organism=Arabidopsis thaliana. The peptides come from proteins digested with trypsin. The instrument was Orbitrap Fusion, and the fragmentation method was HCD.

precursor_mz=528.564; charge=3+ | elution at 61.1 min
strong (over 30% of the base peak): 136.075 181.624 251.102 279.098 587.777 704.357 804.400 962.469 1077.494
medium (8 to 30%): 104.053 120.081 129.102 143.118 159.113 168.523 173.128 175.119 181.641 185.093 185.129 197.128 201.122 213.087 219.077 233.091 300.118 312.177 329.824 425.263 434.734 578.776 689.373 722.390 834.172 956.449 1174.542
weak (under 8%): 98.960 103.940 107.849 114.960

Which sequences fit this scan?
#1 YDMPDSADTYLHR (99%)

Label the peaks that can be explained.
136.075: imm Y
587.777: y10++
1077.494: y9+
279.098: b2+
962.469: y8+
804.400: y6+
251.102: a2+
175.119: y1+
689.373: y5+
1174.542: y10+
578.776: y10-H2O++
425.263: y3+
312.177: y2+
213.087: internal-PD
104.053: imm M
185.093: internal-PD-CO
300.118: internal-PDS